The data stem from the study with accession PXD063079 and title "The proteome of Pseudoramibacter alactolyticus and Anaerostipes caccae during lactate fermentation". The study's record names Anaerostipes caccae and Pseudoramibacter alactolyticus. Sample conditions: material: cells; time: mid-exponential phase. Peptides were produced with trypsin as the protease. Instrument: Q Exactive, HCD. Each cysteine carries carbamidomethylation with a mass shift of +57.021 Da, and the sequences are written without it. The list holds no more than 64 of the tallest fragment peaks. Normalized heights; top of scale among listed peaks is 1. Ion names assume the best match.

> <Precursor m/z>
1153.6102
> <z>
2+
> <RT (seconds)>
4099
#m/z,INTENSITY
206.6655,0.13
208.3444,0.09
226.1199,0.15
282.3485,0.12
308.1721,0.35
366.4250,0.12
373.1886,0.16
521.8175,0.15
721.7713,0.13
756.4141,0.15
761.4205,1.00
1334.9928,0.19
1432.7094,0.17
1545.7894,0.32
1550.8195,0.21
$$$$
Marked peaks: none
Leading candidate: not identified
Neutral mass: 2305.206 Da